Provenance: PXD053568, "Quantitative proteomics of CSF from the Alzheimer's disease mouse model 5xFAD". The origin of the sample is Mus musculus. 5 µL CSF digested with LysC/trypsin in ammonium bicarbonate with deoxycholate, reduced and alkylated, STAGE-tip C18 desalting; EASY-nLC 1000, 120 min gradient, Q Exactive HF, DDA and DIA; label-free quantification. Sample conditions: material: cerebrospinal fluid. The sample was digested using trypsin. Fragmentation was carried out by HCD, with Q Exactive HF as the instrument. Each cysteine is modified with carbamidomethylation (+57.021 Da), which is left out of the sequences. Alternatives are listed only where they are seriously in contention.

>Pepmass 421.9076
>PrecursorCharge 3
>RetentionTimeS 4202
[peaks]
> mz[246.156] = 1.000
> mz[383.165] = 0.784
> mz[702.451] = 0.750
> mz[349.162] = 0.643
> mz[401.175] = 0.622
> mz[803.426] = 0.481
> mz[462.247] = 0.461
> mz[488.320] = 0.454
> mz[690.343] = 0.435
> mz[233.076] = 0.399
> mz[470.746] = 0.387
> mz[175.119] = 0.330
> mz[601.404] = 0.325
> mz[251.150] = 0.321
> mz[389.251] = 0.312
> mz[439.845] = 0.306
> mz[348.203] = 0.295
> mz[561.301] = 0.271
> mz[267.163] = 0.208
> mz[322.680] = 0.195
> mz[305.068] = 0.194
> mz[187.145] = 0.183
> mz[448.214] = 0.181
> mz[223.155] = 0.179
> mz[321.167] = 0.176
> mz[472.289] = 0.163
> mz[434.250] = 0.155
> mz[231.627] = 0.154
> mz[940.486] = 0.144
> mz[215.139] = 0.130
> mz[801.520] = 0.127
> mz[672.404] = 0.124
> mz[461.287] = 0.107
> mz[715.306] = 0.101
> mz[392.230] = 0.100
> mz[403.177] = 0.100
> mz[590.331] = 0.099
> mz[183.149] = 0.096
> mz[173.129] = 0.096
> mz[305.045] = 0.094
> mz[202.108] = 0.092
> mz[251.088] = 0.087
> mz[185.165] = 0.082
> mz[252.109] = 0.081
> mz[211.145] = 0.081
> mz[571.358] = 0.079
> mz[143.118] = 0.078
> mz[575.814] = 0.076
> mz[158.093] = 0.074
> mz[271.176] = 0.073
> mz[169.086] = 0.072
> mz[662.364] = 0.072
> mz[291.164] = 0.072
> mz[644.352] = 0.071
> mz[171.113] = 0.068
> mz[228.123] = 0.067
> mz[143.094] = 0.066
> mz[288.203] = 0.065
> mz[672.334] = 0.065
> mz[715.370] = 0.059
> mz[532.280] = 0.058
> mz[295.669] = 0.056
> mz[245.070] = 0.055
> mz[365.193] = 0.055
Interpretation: LPLHIELSDAR (0.99)
Modifications: none; Molecular formula: C56H94N16O17; Monoisotopic mass: 1262.6983 Da; Precursor error: +2.1 ppm; Bonds covered: 9 of 10; Protein match: Transmembrane protein 132E (Tmem132e, Q6IEE6); Position in protein: 539-549; Organism: Mus musculus; Measured neutral mass: 1262.701 Da; Order not fixed by the main ion series: S8-D9
Peak annotations: y(1)-NH3 at 158.093 | y(1) at 175.119 | a(2) at 183.149 | b(2) at 211.145 | y(2) at 246.156 | int. PLH at 348.203 | y(4) at 448.214 | b(4) at 461.287 | y(8)++ at 470.746 | y(5) at 561.301 | y(10)++ at 575.814 | int. PLHIE at 590.331 | y(6)-H2O at 672.334 | y(6) at 690.343 | y(7) at 803.426 | y(8) at 940.486